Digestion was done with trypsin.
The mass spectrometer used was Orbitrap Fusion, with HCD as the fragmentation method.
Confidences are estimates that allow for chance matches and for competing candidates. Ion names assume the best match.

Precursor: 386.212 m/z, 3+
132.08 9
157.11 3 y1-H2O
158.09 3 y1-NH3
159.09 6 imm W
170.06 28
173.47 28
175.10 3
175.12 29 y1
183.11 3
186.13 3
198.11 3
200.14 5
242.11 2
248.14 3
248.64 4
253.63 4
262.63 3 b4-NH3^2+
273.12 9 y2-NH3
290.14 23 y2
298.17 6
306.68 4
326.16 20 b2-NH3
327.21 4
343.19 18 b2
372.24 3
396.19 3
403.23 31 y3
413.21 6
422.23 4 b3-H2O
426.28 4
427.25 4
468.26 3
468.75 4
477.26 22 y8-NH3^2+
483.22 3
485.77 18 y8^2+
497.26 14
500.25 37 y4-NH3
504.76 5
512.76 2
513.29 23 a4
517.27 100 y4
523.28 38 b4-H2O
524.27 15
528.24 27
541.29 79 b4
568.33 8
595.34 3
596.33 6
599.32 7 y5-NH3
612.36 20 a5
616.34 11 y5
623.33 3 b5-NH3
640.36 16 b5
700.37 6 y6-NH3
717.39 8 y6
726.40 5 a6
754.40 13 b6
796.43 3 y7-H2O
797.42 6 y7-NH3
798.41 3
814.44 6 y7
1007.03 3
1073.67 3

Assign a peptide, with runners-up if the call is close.
WRPTVNLDR
Confidence in the match: 99%